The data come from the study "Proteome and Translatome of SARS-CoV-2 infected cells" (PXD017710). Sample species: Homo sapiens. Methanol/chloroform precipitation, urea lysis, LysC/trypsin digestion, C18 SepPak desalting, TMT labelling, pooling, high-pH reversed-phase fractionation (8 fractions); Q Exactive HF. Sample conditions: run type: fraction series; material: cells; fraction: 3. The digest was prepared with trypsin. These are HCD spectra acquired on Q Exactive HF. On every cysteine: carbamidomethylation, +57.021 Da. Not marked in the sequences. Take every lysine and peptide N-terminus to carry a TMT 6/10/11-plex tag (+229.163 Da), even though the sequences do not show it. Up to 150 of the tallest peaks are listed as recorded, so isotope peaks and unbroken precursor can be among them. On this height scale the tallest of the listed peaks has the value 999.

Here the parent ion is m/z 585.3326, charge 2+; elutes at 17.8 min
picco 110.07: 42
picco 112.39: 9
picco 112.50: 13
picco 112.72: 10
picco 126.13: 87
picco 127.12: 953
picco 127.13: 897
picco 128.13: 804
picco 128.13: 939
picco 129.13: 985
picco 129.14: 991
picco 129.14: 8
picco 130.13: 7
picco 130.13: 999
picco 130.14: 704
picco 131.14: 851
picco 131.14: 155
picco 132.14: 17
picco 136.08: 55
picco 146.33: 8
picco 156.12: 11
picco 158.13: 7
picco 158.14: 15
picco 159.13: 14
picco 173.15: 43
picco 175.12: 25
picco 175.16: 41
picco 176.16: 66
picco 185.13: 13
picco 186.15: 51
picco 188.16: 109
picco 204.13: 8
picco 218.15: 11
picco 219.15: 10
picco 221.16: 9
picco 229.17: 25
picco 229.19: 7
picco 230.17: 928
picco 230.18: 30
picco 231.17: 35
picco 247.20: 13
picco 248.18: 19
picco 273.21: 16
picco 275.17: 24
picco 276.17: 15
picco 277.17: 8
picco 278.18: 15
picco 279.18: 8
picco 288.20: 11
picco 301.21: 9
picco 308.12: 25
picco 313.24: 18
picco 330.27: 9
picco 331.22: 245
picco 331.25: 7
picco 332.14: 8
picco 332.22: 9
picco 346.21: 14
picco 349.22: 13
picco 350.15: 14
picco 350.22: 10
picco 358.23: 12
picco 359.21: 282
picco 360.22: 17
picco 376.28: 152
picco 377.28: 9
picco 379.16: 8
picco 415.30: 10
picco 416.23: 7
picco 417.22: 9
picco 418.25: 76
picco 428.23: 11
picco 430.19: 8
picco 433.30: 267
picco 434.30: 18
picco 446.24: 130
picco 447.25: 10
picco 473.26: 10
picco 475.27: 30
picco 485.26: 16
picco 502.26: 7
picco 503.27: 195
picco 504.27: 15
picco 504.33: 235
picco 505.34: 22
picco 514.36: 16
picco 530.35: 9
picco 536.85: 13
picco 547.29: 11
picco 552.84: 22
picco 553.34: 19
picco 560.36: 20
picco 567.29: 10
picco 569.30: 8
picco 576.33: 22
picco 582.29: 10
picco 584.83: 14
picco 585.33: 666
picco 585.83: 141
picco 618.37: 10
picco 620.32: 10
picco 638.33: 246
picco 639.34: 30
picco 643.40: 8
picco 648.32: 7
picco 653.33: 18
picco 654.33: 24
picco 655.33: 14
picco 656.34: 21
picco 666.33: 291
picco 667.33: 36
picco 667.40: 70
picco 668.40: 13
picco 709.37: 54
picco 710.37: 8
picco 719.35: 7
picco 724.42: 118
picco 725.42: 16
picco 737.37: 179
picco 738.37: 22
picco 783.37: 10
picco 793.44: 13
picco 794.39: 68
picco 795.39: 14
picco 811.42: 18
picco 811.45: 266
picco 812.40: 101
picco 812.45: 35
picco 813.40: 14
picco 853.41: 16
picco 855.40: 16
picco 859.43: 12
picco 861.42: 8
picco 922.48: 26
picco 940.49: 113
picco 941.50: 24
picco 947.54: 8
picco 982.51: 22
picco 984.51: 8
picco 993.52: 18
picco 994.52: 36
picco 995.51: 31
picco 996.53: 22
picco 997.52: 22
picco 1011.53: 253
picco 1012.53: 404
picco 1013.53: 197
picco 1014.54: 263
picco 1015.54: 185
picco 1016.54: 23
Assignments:
y1 +K	376.28
y2 +G	433.30
y3 +A	504.33
y4 +Y	667.40
y5 +G	724.42
y6 +S	811.45
b1 +E	359.21
b2 +S	446.24
b3 +G	503.27
b4 +Y	666.33
b5 +A	737.37
b6 +G	794.39
y6-H2O	793.44
b2-H2O	428.23
b3-H2O	485.26
b4-H2O	648.32
b5-H2O	719.35
a1	331.22
a2	418.25
a3	475.27
a4	638.33
a5	709.37
precursor-H2O++	576.33
precursor++	585.33
SGY internal	308.12
SGYA internal	379.16
Y immonium	136.08
tag ion	230.17
tag reporter	126.13
tag reporter	127.12
tag reporter	127.13
tag reporter	128.13
tag reporter	128.13
tag reporter	129.13
tag reporter	129.14
tag reporter	129.14
tag reporter	130.13
tag reporter	130.13
tag reporter	130.14
tag reporter	131.14
tag reporter	131.14
tag reporter isotope	132.14
tag ion isotope	231.17
a1 isotope	332.22
b1 isotope	360.22
y1 isotope	377.28
y2 isotope	434.30
b2 isotope	447.25
b3 isotope	504.27
y3 isotope	505.34
precursor++ isotope	585.83
a4 isotope	639.34
b4 isotope	667.33
y4 isotope	668.40
a5 isotope	710.37
y5 isotope	725.42
b5 isotope	738.37
b6 isotope	795.39
y6 isotope	812.45
Proposed peptide: ESGYAGK
ID confidence: confident
Could also be: n/a
Modified residues: only the fixed ones | Mass error: +1.1 ppm | Matched intensity: 82% | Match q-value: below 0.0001 | From protein: GMP synthase [glutamine-hydrolyzing] (GMPS, P49915) | Position in protein: 601-607 | Observed mass: 1168.651 Da | Order taken from the database: none